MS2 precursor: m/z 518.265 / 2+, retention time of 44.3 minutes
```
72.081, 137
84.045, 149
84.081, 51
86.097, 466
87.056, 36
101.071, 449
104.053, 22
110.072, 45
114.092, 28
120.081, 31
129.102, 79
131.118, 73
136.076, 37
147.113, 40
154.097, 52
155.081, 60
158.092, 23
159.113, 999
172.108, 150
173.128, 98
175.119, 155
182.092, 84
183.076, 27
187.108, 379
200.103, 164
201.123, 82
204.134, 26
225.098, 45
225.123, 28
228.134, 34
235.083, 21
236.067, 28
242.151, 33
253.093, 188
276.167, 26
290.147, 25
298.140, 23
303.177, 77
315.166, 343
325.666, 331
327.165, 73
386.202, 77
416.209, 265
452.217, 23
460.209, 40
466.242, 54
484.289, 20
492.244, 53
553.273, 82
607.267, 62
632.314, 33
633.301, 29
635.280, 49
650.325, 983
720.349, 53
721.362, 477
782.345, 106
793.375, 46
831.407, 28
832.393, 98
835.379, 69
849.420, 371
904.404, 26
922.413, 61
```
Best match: SVQAAM(ox)EKR
Conf.: 98%
Competing matches: none
Molecular formula: C41H74N14O15S
Bonds covered: 5 of 8
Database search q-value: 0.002
Precursor neutral mass: 1034.515 Da
Stretches of unproven order: S1-V2, M6-K8
Explained peaks: a2 (159.113) | y5 (650.325) | y6 (721.362) | immonium Q (101.071) | b2 (187.108) | y7 (849.420) | b3 (315.166) | y5^2 (325.666) | y7-18^2 (416.209) | QA internal (200.103) | y1 (175.119) | QA-28 internal (172.108) | immonium E-18 (84.045) | immonium V (72.081) | y7-17 (832.393) | b4 (386.202) | immonium K-17 (84.081) | VQ internal (228.134) | y5-18 (632.314) | y5-17 (633.301) | y7-18 (831.407) | y4^2 (290.147) | y1-17 (158.092) | b3-17 (298.140) | immonium M (104.053)

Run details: The study covers Homo sapiens and Mus musculus. Peptides were produced with trypsin as the protease. Tandem mass spectra were obtained on Q Exactive.